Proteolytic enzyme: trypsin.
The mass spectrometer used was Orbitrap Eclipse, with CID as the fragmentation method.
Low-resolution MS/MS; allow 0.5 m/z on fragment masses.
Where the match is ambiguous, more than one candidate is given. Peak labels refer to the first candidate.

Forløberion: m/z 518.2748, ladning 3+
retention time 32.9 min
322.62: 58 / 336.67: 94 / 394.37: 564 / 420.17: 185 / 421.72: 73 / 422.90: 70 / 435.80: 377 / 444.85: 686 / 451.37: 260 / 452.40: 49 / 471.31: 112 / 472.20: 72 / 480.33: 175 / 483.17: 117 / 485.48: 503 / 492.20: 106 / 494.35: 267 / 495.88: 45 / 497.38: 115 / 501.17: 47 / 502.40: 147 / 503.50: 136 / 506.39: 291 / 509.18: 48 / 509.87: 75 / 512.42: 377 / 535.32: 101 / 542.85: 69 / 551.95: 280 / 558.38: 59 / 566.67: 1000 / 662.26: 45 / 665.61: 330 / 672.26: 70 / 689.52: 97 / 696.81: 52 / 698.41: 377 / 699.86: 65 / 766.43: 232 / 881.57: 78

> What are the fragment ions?
336.67 -> b3(2+) | 394.37 -> b4(2+) | 420.17 -> b1 | 435.80 -> b5-18(2+) | 444.85 -> b5(2+) | 451.37 -> y1 | 452.40 -> y1 iso1 | 485.48 -> b6-18(2+) | 494.35 -> b6(2+) | 509.87 -> y6(2+) | 512.42 -> precursor-18(3+) | 535.32 -> b2 | 542.85 -> b7-18(2+) | 551.95 -> b7(2+) | 558.38 -> y7-18(2+) | 665.61 -> y3 | 672.26 -> b3 | 766.43 -> y4 | 881.57 -> y5

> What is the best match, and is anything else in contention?
#1 (tmtpro)-DDHDTVDK(tmtpro) [99%]

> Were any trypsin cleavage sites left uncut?
No, none.

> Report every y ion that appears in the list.
y1, y3, y4, y5 and y6.

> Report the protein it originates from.
Heterogeneous nuclear ribonucleoprotein A3 (Hnrnpa3, Q8BG05), residues 175 to 182; it is shared, with other genes numbering 1.

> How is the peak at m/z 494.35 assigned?
m/z 494.35 corresponds to b6(2+), i.e. the first 6 residues (DDHDTV), charge 2+.